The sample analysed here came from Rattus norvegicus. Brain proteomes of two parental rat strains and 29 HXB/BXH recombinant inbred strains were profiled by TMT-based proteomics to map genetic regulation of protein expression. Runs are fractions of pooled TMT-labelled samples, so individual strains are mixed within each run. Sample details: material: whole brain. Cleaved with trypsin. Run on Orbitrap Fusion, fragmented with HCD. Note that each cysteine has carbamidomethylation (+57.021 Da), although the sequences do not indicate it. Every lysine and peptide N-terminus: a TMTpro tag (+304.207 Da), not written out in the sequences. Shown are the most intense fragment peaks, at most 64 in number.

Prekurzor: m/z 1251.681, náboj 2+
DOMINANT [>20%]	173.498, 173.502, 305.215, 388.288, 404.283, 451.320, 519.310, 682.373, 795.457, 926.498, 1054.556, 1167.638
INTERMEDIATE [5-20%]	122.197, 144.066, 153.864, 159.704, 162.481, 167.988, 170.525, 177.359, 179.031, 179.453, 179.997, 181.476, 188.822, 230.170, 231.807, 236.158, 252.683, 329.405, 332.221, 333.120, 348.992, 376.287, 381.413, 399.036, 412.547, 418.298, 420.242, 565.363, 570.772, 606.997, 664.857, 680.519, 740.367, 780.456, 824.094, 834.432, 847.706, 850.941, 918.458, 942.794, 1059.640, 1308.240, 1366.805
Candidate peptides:
1) VDYLMQLPVAMEAATNK (prob. 99%)
Explained intensity: 33%
From protein: Ubiquitin carboxyl-terminal hydrolase (Usp13, A0ABK0M4U5)
Neutral mass: 2501.347 Da
Order not shown by the fragments: P8-T15
Marked peaks:
* 451.320 = y1
* 519.310 = b2
* 1054.556 = b6
* 795.457 = b4
* 926.498 = b5
* 404.283 = b1
* 682.373 = b3
* 305.215 = whole tag
* 1167.638 = b7
* 565.363 = y2
* 376.287 = a1